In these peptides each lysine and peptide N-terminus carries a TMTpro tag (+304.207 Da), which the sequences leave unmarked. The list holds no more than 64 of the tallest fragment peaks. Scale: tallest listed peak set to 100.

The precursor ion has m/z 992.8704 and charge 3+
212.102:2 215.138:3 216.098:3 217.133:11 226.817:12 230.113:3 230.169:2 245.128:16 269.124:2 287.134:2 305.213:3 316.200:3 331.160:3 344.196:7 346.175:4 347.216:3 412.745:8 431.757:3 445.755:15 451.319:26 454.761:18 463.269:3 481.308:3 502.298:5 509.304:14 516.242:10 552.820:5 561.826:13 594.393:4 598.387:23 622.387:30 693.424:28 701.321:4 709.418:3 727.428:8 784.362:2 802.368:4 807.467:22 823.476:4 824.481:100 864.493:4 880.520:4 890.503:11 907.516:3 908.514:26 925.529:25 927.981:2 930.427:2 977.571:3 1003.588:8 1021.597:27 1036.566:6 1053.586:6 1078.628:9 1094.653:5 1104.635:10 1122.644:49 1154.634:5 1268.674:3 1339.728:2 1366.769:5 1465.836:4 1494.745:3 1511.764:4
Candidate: GFIANTLTPFVGDANTQTPEFK, 99%
Chemical formula: C124[13C]14H212N28[15N]4O40; Monoisotopic mass: 2975.5890 Da; Share of listed intensity explained: 83%; Bonds covered: 17 of 21; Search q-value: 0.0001
Peak assignments: int(TQ-18) = 212.102; int(TL) = 215.138; int(NT) = 216.098; int(PF-28) = 217.133; int(TQ) = 230.113; int(PF) = 245.128; int(ANT-18) = 269.124; int(ANT) = 287.134; whole tag = 305.213; int(TQT) = 331.160; int(PFV) = 344.196; int(TPF) = 346.175; y4^2+ = 412.745; y1 = 451.319; y5^2+ = 463.269; a2 = 481.308; b2 = 509.304; int(PFVGD) = 516.242; a3 = 594.393; y2 = 598.387; b3 = 622.387; b4 = 693.424; y3-18 = 709.418; y3 = 727.428; b5 = 807.467; y4 = 824.481; a6 = 880.520; b6-18 = 890.503; y5-18 = 907.516; b6 = 908.514; y5 = 925.529; y14^2+ = 927.981; b7-18 = 1003.588; b7 = 1021.597; y6-17 = 1036.566; y6 = 1053.586; a8 = 1094.653; b8-18 = 1104.635; b8 = 1122.644; y7 = 1154.634; y8 = 1268.674; b10 = 1366.769; b11 = 1465.836; y11-17 = 1494.745; y11 = 1511.764

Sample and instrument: Protease used: trypsin. Instrument: Orbitrap Fusion Lumos.